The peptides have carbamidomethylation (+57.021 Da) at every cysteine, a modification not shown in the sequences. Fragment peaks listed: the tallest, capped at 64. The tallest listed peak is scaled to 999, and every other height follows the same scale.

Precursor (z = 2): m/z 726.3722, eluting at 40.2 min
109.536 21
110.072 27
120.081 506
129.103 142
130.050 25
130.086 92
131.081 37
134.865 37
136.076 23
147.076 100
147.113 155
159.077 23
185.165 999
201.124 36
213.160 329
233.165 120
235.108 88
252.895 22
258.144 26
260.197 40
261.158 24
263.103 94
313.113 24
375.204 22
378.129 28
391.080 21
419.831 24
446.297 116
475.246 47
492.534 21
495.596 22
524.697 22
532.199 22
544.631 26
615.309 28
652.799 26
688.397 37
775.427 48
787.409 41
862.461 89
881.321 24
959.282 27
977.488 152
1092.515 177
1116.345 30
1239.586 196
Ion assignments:
y1 147.113
y2 260.197
y4 446.297
y6 688.397
y7 775.427
y8 862.461
y9 977.488
y10 1092.515
y11 1239.586
b2 213.160
y1-H2O 129.103
y1-NH3 130.086
a2 185.165
int(IF-CO) 233.165
int(FD-CO) 235.108
int(IF) 261.158
int(FD) 263.103
int(FDD) 378.129
imm(F) 120.081
Peptide call: VIFDDSSNQSVLK
Confidence: secure
Next best: none in contention
Modified residues: none; Formula: C63H102N16O23; Precursor error: -0.4 ppm; Intensity explained: 81%; Source protein: Carbonic anhydrase 1 (Ca1, P13634); Residues: 69-81; Peptide ends: one end was not made by the enzyme

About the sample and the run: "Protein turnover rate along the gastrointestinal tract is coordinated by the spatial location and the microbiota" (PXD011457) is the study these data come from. Sample source (organism): Mus musculus. Conditions of this sample: treatment: germ-free. The proteins underwent trypsin digestion. Fragmentation method: HCD.